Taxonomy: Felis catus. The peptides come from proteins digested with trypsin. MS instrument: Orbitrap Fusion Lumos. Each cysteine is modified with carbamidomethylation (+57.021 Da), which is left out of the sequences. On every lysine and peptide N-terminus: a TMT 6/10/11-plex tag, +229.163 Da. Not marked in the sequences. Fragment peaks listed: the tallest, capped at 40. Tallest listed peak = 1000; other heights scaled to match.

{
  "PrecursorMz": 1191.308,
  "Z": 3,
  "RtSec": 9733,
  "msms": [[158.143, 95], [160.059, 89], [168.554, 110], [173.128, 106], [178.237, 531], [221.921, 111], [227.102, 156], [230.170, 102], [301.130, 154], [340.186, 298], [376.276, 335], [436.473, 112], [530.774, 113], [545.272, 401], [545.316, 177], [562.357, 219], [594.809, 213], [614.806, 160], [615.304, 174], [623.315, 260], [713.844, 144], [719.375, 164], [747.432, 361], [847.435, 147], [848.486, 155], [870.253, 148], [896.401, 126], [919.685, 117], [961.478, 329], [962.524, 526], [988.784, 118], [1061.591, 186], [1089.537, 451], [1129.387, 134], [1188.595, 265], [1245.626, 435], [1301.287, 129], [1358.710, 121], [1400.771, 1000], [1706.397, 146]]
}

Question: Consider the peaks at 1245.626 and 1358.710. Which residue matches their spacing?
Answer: Taking the difference yields 113.084, in agreement with leucine or isoleucine (L/I), residue mass 113.084.

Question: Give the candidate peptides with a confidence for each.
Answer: DSLSSQNQVGILSLSWNIPELVNTGQWK (99%)

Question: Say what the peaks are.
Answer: internal-PE 227.102 | tag ion 230.170 | internal-WN 301.130 | internal-IPE 340.186 | y1+ 376.276 | b3+ 545.316 | y2+ 562.357 | b5+ 719.375 | y4+ 747.432 | b6+ 847.435 | y5+ 848.486 | b7+ 961.478 | y6+ 962.524 | y7+ 1061.591 | b8+ 1089.537 | b9+ 1188.595 | b10+ 1245.626 | b11+ 1358.710 | y10+ 1400.771

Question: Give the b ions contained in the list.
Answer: b3, b5, b6, b7, b8, b9, b10 and b11.

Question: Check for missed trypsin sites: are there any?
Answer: Zero.